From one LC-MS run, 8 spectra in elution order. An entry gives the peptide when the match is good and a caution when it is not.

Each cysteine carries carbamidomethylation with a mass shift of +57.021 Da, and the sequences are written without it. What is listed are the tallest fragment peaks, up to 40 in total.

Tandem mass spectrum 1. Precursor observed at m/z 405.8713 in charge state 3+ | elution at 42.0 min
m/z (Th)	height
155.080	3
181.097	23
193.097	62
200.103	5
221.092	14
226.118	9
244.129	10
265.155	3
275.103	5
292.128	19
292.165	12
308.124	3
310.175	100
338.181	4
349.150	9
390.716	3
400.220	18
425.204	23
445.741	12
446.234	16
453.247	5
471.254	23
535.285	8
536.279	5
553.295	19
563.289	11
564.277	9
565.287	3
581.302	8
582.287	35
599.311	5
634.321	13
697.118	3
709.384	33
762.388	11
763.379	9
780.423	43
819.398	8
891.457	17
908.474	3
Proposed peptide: SGYQAGVKDYK
Conf.: 99%
Interpreted peaks: 310.18 y2; 193.10 internal GY-CO; 780.42 y7; 709.38 y6; 425.20 y3; 292.13 internal YQ; 553.30 y4; 400.22 internal GVKD; 891.46 y8-NH3; 446.23 y8-NH3++; 221.09 internal GY; 445.74 y8-H2O++; 292.17 y2-H2O; 244.13 internal KD; 349.15 internal GYQ; 535.29 y4-H2O; 200.10 internal QA; 536.28 y9++; 908.47 y8; 308.12 b3; 390.72 y7++

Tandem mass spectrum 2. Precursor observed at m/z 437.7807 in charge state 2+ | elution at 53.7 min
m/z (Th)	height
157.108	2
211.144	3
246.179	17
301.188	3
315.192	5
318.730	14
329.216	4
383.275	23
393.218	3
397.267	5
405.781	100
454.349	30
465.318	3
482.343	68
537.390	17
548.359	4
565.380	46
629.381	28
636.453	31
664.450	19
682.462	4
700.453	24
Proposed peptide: RILVM(ox)VK
Conf.: 90%
Interpreted peaks: 405.78 p-CH4SO++; 482.34 b4; 565.38 b5-CH4SO; 454.35 a4; 629.38 b5; 383.28 b3; 664.45 b6-CH4SO; 246.18 y2; 315.19 b5++; 329.22 y3-CH4SO; 465.32 b4-NH3; 393.22 y3

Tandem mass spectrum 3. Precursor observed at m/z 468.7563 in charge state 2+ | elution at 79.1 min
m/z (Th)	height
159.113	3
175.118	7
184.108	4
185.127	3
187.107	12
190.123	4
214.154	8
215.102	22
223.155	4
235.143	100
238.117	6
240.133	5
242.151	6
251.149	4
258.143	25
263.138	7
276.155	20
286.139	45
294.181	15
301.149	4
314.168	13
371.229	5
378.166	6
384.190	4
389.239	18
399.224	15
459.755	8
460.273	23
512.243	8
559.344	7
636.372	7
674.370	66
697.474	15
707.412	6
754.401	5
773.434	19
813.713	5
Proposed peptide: YVDVALEK
Conf.: 99%
Interpreted peaks: 235.14 a2; 674.37 y6; 286.14 internal DVA; 258.14 y2-H2O; 460.27 y4; 215.10 internal VD; 276.16 y2; 773.43 y7; 389.24 y3; 399.22 internal DVAL; 314.17 internal VDV; 187.11 internal VD-CO; 559.34 y5; 263.14 b2; 378.17 b3; 371.23 y3-H2O; 185.13 internal AL

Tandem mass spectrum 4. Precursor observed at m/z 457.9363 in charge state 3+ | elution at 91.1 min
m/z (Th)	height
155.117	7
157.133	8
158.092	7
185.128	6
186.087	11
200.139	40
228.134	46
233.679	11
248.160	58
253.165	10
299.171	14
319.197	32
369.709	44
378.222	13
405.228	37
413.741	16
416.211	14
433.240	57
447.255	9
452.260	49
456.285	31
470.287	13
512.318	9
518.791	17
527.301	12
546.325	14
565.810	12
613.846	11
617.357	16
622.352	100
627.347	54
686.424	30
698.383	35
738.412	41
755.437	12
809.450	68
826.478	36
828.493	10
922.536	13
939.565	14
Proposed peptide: KLRLEDAINATK
Conf.: 40%
Next best: KLRIEDALNATK, 40%; KLRLEDALNATK, 20%
The sequence fits with Ile and with Leu.
Interpreted peaks (first sequence): 622.35 y11++; 809.45 b7-NH3; 248.16 y2; 433.24 y4; 452.26 p-NH3+++; 228.13 internal IN; 369.71 b6-NH3++; 738.41 b6-NH3; 200.14 internal IN-CO; 405.23 b7-NH3++; 826.48 b7; 319.20 y3; 518.79 b9-NH3++; 413.74 b7++; 617.36 y6; 299.17 internal AIN; 416.21 y4-NH3; 939.57 b8; 546.33 y5; 922.54 b8-NH3; 378.22 b6++; 470.29 b8++; 565.81 y10++; 755.44 b6; 527.30 b9++; 186.09 internal NA; 613.85 y11-NH3++; 512.32 internal LRLE; 157.13 internal AI-CO; 158.09 internal NA-CO; 185.13 internal AI

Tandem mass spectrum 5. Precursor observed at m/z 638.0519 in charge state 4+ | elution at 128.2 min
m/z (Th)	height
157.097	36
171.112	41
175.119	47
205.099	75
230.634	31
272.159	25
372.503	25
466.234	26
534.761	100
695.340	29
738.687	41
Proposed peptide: GITMGFVDLM(ox)REDHVEQDRER
Conf.: 55%
Next best: GITM(ox)GFVDLMREDHVEQDRER, 35%
The site of the modification is ambiguous.
Interpreted peaks (first sequence): 534.76 y8++; 175.12 y1; 171.11 b2; 230.63 y3++; 466.23 y7++; 272.16 b3

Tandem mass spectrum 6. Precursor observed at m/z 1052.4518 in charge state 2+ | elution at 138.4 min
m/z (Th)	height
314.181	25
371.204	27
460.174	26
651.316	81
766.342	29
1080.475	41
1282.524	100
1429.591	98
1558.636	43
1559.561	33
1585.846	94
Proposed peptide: GGGGLGFEFSDNEADAQYNR
Conf.: 90%
Interpreted peaks: 1282.52 y11; 1429.59 y12; 651.32 y5; 1558.64 y13; 1080.48 y9; 766.34 y6

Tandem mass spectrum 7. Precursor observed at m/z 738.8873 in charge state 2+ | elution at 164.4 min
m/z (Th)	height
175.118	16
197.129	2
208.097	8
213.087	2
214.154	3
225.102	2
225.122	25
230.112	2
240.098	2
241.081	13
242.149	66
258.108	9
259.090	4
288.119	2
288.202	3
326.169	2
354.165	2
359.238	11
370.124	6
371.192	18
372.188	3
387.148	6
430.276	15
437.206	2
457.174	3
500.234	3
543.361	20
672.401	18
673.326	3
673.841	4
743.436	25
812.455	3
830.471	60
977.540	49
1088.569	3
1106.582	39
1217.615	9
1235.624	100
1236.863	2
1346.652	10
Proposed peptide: LQEEFSAELAALR
Conf.: 99%
Interpreted peaks: 1235.62 y11; 242.15 b2; 830.47 y8; 977.54 y9; 1106.58 y10; 225.12 b2-NH3; 743.44 y7; 543.36 y5; 672.40 y6; 371.19 b3; 175.12 y1; 430.28 y4; 241.08 internal EE-H2O; 359.24 y3; 1346.65 y12-NH3; 1217.62 y11-H2O; 258.11 internal QE; 387.15 internal QEE; 259.09 internal EE; 500.23 b4; 214.15 a2; 812.46 y8-H2O; 1088.57 y10-H2O; 288.20 y2; 354.17 b3-NH3; 240.10 internal QE-H2O; 288.12 internal SAE; 230.11 internal QE-CO

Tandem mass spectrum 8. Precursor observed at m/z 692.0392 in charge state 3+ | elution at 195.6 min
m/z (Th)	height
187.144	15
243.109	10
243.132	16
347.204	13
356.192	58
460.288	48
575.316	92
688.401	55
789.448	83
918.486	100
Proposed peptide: LNQIGSLSETLETIDLATR
Conf.: 90%
Interpreted peaks: 918.49 y8; 575.32 y5; 789.45 y7; 356.19 b3; 688.40 y6; 460.29 y4; 243.13 internal LE; 347.20 y3; 243.11 internal NQ

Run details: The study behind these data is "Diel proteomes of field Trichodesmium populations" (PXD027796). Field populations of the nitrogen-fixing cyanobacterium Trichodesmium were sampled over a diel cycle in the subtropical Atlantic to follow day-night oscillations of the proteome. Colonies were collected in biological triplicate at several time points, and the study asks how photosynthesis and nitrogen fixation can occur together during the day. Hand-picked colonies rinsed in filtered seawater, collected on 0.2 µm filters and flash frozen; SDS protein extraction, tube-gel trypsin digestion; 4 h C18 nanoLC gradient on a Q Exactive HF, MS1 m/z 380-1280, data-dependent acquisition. Conditions of this sample: organism: Trichodesmium; material: colonies of mixed morphology; setting: open ocean surface, subtropical Atlantic; extract: SDS protein extract, tryptic digest. The protease used was trypsin. Spectrometer: Q Exactive HF.